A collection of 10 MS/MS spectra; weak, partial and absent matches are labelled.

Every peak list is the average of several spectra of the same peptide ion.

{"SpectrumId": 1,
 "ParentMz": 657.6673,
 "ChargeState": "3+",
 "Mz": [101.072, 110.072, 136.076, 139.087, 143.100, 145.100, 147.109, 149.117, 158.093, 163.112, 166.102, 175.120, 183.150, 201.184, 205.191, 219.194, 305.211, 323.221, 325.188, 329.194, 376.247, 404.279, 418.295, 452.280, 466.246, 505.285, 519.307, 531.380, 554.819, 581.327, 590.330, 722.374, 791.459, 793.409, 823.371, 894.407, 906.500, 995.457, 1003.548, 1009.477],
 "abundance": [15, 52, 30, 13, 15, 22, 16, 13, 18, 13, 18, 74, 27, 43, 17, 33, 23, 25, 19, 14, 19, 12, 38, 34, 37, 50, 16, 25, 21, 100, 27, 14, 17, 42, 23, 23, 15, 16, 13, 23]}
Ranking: {"(itraq8)-FEPLNATANQDYQR": 0.99}
Modifications: an iTRAQ 8-plex tag on the N-terminus
Monoisotopic mass: 1969.9801 Da
Intensity explained: 40%
Residues the ladder does not order: P3-L4, N5-A6, N9-D11, Y12-Q13
Matched peaks:
immonium Q 101.072
immonium Y 136.076
y1-NH3 158.093
y1 175.120
whole tag 305.211
internal PLN 325.188
b1 452.280
y3 466.246
b2 581.327
b4 791.459
y6 823.371
y7 894.407
y8 995.457

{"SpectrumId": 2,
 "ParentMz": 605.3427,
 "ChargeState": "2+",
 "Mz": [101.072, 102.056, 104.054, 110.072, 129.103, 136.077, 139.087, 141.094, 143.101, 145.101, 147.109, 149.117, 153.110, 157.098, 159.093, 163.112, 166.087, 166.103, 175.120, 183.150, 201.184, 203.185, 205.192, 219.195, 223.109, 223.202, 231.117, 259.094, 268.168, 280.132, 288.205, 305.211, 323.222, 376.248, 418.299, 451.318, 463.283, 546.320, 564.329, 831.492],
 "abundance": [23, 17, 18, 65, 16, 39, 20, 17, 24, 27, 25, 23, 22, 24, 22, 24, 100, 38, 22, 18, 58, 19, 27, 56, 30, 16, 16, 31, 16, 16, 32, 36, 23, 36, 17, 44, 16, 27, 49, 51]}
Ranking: {"(itraq8)-ASTPLGVGGF": 0.99}
Modifications: an iTRAQ 8-plex tag on the N-terminus
Monoisotopic mass: 1208.6708 Da
Intensity explained: 31%
Residues the ladder does not order: P4-G6
Matched peaks:
y1 166.087
y2 223.109
internal PLG 268.168
y3 280.132
whole tag 305.211
b1 376.248
b2 463.283
b3-H2O 546.320
b3 564.329
b6 831.492

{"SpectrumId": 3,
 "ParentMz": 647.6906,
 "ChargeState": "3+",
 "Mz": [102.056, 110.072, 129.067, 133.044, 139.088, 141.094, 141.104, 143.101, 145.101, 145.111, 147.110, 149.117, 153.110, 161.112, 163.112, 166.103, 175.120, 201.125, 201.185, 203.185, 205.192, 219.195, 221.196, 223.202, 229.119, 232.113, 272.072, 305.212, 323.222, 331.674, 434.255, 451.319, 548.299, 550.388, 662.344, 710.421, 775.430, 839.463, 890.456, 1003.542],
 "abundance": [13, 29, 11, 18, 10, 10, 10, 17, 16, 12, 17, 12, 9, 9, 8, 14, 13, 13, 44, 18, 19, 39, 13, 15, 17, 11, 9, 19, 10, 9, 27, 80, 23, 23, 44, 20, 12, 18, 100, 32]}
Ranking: {"(itraq8)-ENNIDIVEC(cam)VK(itraq8)": 0.99}
Modifications: an iTRAQ 8-plex tag on the N-terminus, carbamidomethylation on C9 and an iTRAQ 8-plex tag on K11
Monoisotopic mass: 1940.0498 Da
Intensity explained: 55%
Residues the ladder does not order: none
Matched peaks:
immonium E 102.056
immonium C(cam) 133.044
internal ID-CO 201.125
internal ID 229.119
whole tag 305.212
b1 434.255
y1 451.319
b2 548.299
y2 550.388
b3 662.344
y3 710.421
b4 775.430
y4 839.463
b5 890.456
b6 1003.542

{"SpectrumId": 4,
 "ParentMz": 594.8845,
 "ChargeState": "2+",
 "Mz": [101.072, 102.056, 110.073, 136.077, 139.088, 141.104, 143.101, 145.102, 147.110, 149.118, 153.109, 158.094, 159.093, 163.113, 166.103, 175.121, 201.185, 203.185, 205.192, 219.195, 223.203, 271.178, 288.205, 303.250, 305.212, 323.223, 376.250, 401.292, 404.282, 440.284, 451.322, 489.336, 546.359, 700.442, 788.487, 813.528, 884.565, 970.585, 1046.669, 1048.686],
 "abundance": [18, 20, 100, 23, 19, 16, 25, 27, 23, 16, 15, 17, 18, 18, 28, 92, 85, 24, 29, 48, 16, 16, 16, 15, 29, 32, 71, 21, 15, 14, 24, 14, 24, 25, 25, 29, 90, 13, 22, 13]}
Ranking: {"(itraq8)-ALGIELLR": 0.99}
Modifications: an iTRAQ 8-plex tag on the N-terminus
Monoisotopic mass: 1187.7545 Da
Intensity explained: 34%
Residues the ladder does not order: I4-E5
Matched peaks:
immonium E 102.056
y1-NH3 158.094
y1 175.121
y2-NH3 271.178
y2 288.205
whole tag 305.212
b1 376.250
y3 401.292
b2 489.336
b3 546.359
y6 700.442
b5 788.487
y7 813.528

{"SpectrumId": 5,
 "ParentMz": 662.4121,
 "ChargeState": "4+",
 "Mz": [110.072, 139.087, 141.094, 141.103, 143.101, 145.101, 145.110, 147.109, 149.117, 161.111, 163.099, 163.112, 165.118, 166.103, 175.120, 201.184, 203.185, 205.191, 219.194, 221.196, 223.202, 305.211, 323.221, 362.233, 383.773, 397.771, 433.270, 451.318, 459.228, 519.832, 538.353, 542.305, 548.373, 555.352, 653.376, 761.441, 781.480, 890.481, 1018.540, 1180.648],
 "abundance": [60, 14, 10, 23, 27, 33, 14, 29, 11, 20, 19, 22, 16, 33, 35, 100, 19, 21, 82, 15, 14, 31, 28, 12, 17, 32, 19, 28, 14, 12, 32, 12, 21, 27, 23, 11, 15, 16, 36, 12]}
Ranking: {"(itraq8)-GK(itraq8)PFAPLLEK(itraq8)N(deam)SK(itraq8)": 0.99}
Modifications: an iTRAQ 8-plex tag on the N-terminus, an iTRAQ 8-plex tag on K2, an iTRAQ 8-plex tag on K10, deamidation on N11 and an iTRAQ 8-plex tag on K13
Monoisotopic mass: 2645.6191 Da
Intensity explained: 21%
Residues the ladder does not order: P3-F4, P6-E9
Matched peaks:
whole tag 305.211
b1 362.233
b2++ 397.771
y1 451.318
b4++ 519.832
y2 538.353
b5++ 555.352
y3 653.376
b9++ 781.480

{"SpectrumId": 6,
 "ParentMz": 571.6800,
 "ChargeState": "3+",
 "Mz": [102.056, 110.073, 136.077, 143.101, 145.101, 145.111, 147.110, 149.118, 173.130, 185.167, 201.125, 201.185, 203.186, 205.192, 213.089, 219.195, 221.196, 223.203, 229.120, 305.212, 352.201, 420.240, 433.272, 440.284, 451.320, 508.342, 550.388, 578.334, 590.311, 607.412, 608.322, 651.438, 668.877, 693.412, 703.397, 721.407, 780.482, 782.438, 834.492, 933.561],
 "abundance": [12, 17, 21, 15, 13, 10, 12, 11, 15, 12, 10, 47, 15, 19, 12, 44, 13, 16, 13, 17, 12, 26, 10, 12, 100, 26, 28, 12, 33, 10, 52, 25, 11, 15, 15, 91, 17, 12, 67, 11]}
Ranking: {"(itraq8)-DSTLLVETVK(itraq8)": 0.99}
Modifications: an iTRAQ 8-plex tag on the N-terminus and an iTRAQ 8-plex tag on K10
Monoisotopic mass: 1712.0181 Da
Intensity explained: 59%
Residues the ladder does not order: S2-T3
Matched peaks:
immonium E 102.056
internal TV-CO 173.130
internal TV 201.125
internal VE 229.120
whole tag 305.212
b1 420.240
y1 451.320
y2 550.388
b3-H2O 590.311
b3 608.322
y3 651.438
a4 693.412
b4-H2O 703.397
b4 721.407
y4 780.482
b5 834.492
b6 933.561

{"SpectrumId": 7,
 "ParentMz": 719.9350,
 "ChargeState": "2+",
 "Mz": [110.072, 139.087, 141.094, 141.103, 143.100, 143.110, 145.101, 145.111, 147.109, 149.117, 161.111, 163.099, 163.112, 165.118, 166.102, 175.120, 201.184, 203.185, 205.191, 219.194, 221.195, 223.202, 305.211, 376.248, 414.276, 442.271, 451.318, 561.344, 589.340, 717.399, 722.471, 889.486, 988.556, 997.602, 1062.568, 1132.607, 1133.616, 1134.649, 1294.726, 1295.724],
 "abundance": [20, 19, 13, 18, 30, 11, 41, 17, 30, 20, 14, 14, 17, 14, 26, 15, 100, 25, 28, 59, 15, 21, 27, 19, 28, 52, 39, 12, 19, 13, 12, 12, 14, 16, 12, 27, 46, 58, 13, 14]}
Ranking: {"(itraq8)-HFQTAVK(itraq8)": 0.99}
Modifications: an iTRAQ 8-plex tag on the N-terminus and an iTRAQ 8-plex tag on K7
Monoisotopic mass: 1437.8554 Da
Intensity explained: 26%
Residues the ladder does not order: T4-A5
Matched peaks:
immonium H 110.072
whole tag 305.211
a1 414.276
b1 442.271
y1 451.318
a2 561.344
b2 589.340
b3 717.399
y4 722.471
b5 889.486
b6 988.556
y6 997.602

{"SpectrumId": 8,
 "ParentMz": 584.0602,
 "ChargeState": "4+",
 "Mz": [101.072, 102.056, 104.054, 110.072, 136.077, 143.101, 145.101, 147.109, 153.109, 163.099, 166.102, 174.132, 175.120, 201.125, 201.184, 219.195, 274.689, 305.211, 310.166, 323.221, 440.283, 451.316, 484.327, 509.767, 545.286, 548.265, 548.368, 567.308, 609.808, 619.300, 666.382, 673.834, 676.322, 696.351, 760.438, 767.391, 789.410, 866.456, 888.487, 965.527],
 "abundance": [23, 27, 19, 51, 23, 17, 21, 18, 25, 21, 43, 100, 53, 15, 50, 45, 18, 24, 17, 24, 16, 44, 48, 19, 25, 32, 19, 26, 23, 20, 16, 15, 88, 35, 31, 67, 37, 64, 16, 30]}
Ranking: {"(itraq8)-FDVHTNAEQNLFEPIVR": 0.99}
Modifications: an iTRAQ 8-plex tag on the N-terminus
Monoisotopic mass: 2332.2118 Da
Intensity explained: 29%
Residues the ladder does not order: F1-D2, H4-N6, N10-L11, F12-E13, P14-V16
Matched peaks:
immonium Q 101.072
immonium E 102.056
immonium H 110.072
y1 175.120
whole tag 305.211
y4 484.327
b6++ 509.767
b7++ 545.286
b2 567.308
b8++ 609.808
b3 666.382
b9++ 673.834
y6 760.438

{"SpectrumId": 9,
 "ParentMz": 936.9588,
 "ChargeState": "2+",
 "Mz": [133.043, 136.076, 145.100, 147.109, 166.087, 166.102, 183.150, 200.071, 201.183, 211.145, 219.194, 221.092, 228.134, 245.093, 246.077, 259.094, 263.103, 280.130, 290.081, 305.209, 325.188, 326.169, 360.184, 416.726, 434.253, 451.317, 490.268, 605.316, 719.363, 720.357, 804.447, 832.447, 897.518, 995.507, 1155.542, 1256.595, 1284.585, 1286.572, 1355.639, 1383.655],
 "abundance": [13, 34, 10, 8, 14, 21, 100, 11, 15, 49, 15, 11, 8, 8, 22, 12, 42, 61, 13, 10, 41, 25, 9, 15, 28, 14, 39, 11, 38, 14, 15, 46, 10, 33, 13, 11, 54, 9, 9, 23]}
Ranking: {"(itraq8)-EGNNLYC(cam)EVPINF": 0.99}
Modifications: an iTRAQ 8-plex tag on the N-terminus and carbamidomethylation on C7
Monoisotopic mass: 1871.9031 Da
Intensity explained: 79%
Residues the ladder does not order: G2-N3, P10-I11
Matched peaks:
immonium C(cam) 133.043
immonium Y 136.076
y1 166.087
internal PI-CO 183.150
internal PI 211.145
internal NL 228.134
y2-NH3 263.103
y2 280.130
internal C(cam)E 290.081
whole tag 305.209
internal PIN 325.188
internal EVP 326.169
b1 434.253
y4 490.268
b3 605.316
b4 719.363
b4 M+1 720.357
a5 804.447
b5 832.447
b6 995.507
b7 1155.542
a8 1256.595
b8 1284.585
b9 1383.655

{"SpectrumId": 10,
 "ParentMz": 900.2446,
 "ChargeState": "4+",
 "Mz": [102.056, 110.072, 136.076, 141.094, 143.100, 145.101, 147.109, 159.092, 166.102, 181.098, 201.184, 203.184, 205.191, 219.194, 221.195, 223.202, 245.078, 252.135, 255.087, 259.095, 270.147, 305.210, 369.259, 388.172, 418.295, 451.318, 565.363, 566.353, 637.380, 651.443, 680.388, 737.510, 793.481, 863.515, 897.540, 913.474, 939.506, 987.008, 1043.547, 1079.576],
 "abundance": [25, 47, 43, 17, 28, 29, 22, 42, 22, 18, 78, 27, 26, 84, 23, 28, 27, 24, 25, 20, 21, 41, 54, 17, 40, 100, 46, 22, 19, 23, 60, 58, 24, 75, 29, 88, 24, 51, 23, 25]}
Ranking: {"(itraq8)-ITAYADELLNDLDK(itraq8)LDHWPDTVK(itraq8)": 0.60}
Matched peaks:
immonium E 102.056
immonium H 110.072
immonium Y 136.076
immonium W 159.092
whole tag 305.210
b1 418.295
y1 451.318
y3 651.443
y5 863.515
b6 939.506

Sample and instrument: The sample was obtained from Escherichia coli. Fragmentation by HCD.